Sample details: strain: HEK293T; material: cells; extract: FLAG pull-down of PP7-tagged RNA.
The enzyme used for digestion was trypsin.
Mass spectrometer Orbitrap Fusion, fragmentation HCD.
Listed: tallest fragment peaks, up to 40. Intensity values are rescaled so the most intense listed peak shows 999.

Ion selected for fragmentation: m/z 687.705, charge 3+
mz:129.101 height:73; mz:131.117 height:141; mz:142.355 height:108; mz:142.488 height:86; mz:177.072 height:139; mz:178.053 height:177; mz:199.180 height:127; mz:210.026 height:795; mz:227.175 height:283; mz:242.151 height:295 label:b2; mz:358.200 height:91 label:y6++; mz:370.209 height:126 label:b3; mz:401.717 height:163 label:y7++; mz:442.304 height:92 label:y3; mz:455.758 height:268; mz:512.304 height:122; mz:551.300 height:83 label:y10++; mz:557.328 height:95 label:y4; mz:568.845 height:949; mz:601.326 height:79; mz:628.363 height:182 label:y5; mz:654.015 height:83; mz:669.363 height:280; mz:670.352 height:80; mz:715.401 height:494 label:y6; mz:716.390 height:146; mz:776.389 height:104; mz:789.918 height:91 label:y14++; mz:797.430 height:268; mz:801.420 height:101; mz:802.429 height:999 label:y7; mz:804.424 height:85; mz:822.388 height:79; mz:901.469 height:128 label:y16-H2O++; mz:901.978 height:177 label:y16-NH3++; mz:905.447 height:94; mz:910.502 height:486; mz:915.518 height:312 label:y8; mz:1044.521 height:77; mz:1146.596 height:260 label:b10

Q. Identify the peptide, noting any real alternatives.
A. LQQLK[Label:2H(4)]DETGELSSADEK[Label:2H(4)]R[Label:13C(6)]
Conf.: confident

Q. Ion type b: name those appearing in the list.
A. b2, b3 and b10.

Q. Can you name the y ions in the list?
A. y3, y4, y5, y6, y7, y8, y10 and y14.

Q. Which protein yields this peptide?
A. Regulator of nonsense transcripts 1 (UPF1, Q92900), residues 588 to 605.